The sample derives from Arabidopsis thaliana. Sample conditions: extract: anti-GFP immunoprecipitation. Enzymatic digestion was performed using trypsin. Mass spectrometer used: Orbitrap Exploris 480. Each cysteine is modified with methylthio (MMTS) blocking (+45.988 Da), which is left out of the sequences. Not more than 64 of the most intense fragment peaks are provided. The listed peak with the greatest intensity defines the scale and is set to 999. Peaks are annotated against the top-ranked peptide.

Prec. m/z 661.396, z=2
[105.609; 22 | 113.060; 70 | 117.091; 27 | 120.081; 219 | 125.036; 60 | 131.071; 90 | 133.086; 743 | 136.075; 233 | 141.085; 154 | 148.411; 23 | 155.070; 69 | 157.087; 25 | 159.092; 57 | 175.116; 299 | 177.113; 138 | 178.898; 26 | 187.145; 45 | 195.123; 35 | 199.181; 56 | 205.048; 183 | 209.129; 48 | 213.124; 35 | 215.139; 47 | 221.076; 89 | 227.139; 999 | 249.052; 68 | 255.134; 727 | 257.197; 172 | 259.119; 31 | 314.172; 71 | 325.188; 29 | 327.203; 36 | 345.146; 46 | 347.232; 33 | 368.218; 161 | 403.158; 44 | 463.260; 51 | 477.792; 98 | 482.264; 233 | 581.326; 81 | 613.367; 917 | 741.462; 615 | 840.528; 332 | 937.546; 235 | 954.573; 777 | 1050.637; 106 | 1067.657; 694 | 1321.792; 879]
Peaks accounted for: 613.367 y5; 741.462 y6; 840.528 y7; 954.573 y8; 477.792 y8++; 1067.657 y9; 255.134 b2; 368.218 b3; 482.264 b4; 581.326 b5; 937.546 y8-NH3; 1050.637 y9-NH3; 227.139 a2; 327.203 internal INV
Hits:
1. [Delta:H(2)C(2)]-DIINVKPLIDR [0.80]
Observed mass: 1320.777 Da